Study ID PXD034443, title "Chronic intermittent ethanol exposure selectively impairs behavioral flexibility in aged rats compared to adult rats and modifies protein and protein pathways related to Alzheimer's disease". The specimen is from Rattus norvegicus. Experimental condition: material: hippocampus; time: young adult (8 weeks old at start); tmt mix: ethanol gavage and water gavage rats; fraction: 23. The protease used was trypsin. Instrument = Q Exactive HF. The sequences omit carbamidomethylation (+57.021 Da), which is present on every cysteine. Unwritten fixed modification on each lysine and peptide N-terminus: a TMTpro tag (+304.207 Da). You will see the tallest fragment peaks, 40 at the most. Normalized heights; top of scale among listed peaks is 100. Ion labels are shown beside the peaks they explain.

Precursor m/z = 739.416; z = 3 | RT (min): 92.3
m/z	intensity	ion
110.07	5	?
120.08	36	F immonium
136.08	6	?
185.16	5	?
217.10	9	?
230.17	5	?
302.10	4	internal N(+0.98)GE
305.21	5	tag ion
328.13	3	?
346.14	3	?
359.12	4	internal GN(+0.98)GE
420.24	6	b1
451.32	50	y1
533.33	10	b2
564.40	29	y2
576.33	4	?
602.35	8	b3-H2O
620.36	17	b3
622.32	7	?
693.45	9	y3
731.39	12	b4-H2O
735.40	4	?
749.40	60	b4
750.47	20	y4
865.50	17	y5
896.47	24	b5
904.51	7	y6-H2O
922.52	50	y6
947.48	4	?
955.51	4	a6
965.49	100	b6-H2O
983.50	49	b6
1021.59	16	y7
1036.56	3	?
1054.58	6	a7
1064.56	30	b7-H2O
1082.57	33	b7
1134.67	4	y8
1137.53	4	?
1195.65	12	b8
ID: DLSEFSVIVGN(+0.98)GEIK (prob. 0.99)
Mods: deamidation on N11; Intensity explained: 91%; Cleavages seen: 14 of 14; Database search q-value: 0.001; Protein: Kinesin heavy chain isoform 5A (Kif5a, Q6QLM7); Protein's organism: Rattus norvegicus; Neutral mass: 2215.226 Da; Stretches of unproven order: none